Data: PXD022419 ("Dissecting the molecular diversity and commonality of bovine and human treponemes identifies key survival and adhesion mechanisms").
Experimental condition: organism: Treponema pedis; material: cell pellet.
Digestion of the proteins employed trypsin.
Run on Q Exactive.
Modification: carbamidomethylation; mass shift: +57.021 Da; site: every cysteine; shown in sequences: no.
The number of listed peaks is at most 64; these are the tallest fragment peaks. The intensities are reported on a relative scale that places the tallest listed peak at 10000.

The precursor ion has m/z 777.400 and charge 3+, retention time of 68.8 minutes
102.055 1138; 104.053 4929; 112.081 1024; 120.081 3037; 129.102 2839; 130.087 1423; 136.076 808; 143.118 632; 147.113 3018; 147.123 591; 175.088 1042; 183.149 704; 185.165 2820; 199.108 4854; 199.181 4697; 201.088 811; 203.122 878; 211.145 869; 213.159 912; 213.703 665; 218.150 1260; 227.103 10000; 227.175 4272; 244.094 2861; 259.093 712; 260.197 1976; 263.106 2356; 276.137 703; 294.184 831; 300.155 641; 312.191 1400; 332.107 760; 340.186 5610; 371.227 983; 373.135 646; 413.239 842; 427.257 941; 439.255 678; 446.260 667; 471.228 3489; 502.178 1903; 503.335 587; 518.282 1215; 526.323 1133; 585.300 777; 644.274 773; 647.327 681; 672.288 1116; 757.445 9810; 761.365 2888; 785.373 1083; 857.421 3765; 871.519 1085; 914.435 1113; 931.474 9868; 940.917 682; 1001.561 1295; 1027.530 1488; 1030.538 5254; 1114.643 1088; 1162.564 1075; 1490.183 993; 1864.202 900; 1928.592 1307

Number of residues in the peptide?
It contains 22 residues.

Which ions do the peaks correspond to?
147.11  y(1)
260.20  y(2)
518.28  y(4)
647.33  y(5)
761.37  y(6)
931.47  y(8)
1030.54  y(9)
227.18  b(2)
427.26  b(4)
526.32  b(5)
857.42  b(8)
1027.53  b(10)
129.10  y(1)-H2O
130.09  y(1)-NH3
371.23  y(3)-H2O
199.18  a(2)
300.16  AEV internal
332.11  SED internal
373.14  NEE internal
413.24  LAEV internal
502.18  NEEE internal
102.06  Imm-E
104.05  Imm-M

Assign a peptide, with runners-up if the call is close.
1. ILAEVSEDLGAAMVGINEEEIK: very strong